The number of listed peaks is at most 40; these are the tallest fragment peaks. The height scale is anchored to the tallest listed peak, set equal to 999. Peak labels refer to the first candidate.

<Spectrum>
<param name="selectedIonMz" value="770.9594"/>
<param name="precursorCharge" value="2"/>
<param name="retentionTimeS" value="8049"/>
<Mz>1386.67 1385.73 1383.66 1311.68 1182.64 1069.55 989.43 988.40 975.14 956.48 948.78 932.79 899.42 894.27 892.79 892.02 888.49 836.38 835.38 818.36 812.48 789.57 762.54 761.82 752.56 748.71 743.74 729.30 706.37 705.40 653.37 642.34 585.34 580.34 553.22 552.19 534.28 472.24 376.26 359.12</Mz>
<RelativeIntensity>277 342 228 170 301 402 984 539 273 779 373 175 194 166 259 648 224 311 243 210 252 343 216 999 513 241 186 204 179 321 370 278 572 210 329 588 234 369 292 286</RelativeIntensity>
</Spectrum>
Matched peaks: 376.26 = y1, 653.37 = y3, 752.56 = y4, 899.42 = y5, 956.48 = y6, 1069.55 = y7, 1182.64 = y8, 359.12 = b1, 472.24 = b2, 585.34 = b3, 642.34 = b4, 888.49 = b6, 761.82 = precursor-H2O(2+)
Peptide matches:
- [TMT6plex]-ELLGFVNYK[TMT6plex], probability 0.99
Modified residues: a TMT 6/10/11-plex tag on the N-terminus and a TMT 6/10/11-plex tag on K9; Share of listed intensity explained: 40%; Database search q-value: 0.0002; Organism: Homo sapiens; Residues the ladder does not order: N7-Y8

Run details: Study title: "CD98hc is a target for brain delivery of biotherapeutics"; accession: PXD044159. The sample under study is from Homo sapiens. Cleaved with trypsin. Mass spectrometer Orbitrap Fusion, fragmentation CID. Fragments were measured at unit resolution, so match them within 0.5 m/z.